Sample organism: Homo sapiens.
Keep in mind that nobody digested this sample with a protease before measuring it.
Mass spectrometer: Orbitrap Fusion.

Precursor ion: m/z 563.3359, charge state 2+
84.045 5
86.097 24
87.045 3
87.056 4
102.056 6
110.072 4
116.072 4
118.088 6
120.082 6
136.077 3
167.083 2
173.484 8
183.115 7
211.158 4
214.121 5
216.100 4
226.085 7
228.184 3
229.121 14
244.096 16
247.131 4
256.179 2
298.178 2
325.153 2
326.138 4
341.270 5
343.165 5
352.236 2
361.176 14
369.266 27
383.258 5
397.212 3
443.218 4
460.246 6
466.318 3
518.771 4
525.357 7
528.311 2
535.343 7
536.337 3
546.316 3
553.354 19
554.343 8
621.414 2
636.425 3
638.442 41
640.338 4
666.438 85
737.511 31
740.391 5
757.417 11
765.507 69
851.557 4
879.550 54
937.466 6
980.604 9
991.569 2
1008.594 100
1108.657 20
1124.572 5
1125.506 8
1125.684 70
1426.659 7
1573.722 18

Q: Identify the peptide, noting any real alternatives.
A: RVLPSIVNEV
How sure: very strong, 99%
Also possible: none close

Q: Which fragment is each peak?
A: 84.05 [immonium E-H2O] | 86.10 [immonium L/I] | 87.06 [immonium N] | 102.06 [immonium E] | 118.09 [y1] | 214.12 [int. VN] | 216.10 [int. NE-CO] | 226.09 [int. NE-H2O] | 228.18 [a2] | 229.12 [y2-H2O] | 244.10 [int. NE] | 247.13 [y2] | 256.18 [b2] | 298.18 [int. LPS] | 341.27 [a3] | 343.17 [y3-H2O] | 352.24 [b3-NH3] | 361.18 [y3] | 369.27 [b3] | 383.26 [b7++] | 443.22 [y4-NH3] | 460.25 [y4] | 466.32 [b4] | 525.36 [a5] | 535.34 [b5-H2O] | 553.35 [b5] | 638.44 [a6] | 640.34 [int. PSIVNE] | 666.44 [b6] | 737.51 [a7] | 740.39 [y7-NH3] | 757.42 [y7] | 765.51 [b7] | 851.56 [a8] | 879.55 [b8] | 980.60 [a9] | 991.57 [b9-NH3] | 1008.59 [b9]

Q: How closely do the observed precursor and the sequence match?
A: Calculated m/z 563.3350 implies an error of +1.7 ppm.

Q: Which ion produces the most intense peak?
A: m/z 1008.594 is identified as b9, representing the first 9 residues (RVLPSIVNE), charge 1+.